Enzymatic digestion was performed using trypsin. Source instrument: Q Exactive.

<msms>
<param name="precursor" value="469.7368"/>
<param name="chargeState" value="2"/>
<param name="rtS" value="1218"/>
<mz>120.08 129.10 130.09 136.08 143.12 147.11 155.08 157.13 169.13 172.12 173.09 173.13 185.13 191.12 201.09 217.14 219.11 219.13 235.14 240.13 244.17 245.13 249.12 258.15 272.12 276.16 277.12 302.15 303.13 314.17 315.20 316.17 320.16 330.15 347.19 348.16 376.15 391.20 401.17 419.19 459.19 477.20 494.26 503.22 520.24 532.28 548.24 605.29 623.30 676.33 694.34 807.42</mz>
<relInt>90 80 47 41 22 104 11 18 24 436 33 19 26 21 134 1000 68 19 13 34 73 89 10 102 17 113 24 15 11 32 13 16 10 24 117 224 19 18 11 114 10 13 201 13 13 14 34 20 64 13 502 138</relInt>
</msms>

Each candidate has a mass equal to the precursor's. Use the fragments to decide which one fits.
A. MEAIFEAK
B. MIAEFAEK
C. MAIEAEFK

The answer is MIAEFAEK, option B.

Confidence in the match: almost certain, 99%
Fragment assignments: 120.08 -> Imm-F, 129.10 -> y1-H2O, 130.09 -> y1-NH3, 147.11 -> y1, 157.13 -> internal-IA-CO, 173.09 -> internal-AE-CO, 185.13 -> internal-IA, 191.12 -> internal-FA-CO, 201.09 -> internal-AE, 217.14 -> a2, 219.11 -> internal-FA, 245.13 -> b2, 249.12 -> internal-EF-CO, 258.15 -> y2-H2O, 276.16 -> y2, 277.12 -> internal-EF, 314.17 -> internal-IAE, 316.17 -> b3, 330.15 -> internal-AEF-H2O, 347.19 -> y3, 348.16 -> internal-AEF, 419.19 -> internal-AEFA, 477.20 -> internal-EFAE, 494.26 -> y4, 605.29 -> y5-H2O, 623.30 -> y5, 676.33 -> y6-H2O, 694.34 -> y6, 807.42 -> y7